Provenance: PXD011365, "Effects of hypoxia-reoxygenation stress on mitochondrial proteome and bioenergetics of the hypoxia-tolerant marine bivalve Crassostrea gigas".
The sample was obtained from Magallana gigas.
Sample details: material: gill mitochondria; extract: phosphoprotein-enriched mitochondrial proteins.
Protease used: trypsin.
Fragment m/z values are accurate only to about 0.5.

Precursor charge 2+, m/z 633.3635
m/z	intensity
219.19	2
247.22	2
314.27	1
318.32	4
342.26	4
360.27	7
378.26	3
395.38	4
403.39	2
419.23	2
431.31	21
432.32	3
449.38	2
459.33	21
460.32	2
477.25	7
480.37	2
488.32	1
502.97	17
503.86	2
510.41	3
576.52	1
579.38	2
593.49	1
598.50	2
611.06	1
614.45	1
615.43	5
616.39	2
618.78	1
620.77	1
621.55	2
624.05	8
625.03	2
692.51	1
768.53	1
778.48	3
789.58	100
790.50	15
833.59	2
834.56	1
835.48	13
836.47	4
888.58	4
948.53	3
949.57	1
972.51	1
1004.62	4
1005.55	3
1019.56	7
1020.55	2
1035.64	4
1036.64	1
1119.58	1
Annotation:
ion	m/z
y7+	789.58
y7++	395.38
y8+	888.58
y9+	1035.64
b3+	378.26
b4+	477.25
b9+	1020.55
b3-H2O+	360.27
b4-H2O+	459.33
a4+	449.38
b4-H2O+ isotope	460.32
y7+ isotope	790.50
y9+ isotope	1036.64
Peptide: ETFVPIVYAVK - near certain, 99%
Modified residues: none
Theoretical neutral mass: 1264.7067 Da
Mass error: +4.5 ppm
Share of listed intensity explained: 55%
Cleavages seen: 4 of 10
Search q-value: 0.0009
Measured neutral mass: 1264.712 Da